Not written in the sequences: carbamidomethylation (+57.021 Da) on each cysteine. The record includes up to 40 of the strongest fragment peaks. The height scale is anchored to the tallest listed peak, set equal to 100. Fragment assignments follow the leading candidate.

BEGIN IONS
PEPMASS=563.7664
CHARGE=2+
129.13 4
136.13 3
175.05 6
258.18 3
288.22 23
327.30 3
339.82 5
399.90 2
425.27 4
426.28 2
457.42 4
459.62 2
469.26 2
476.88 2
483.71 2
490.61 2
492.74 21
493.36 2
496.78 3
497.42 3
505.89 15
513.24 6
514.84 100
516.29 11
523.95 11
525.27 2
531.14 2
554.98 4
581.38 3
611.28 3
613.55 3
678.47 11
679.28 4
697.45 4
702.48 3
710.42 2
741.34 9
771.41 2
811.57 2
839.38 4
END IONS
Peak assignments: 175.05 [y1+ +R], 288.22 [y2+ +I], 516.29 [y4+ +VE], 702.48 [y6+ +AD], 258.18 [b2+ +RT], 425.27 [b3+ +S[Phospho]], 611.28 [b5+ +AD], 710.42 [b6+ +V], 839.38 [b7+ +E], 771.41 [y7-H3PO4+], 327.30 [b3-H3PO4+], 513.24 [b5-H3PO4+], 741.34 [b7-H3PO4+], 129.13 [a1+], 514.84 [p-H3PO4++], 554.98 [p-H2O++]
Peptide call: RTS[Phospho]ADVEIR
Probability correct: 0.95
Modified residues: phosphorylation on S3; Calculated monoisotopic mass: 1125.5180 Da; Intensity explained: 62%; Backbone bonds with an ion: 6 of 8; Source protein: Helicase SRCAP (SRCAP, Q6ZRS2); Species: Homo sapiens; Residues the ladder does not order: R1-T2, A4-D5

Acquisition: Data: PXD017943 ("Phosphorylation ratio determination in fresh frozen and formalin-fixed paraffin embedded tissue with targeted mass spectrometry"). The sample originates from Homo sapiens. Experimental condition: material: formalin-fixed paraffin-embedded brain tissue; clinical group: glioblastoma multiforme. Spectrometer: Orbitrap Fusion Lumos. Fragment m/z values are accurate only to about 0.5.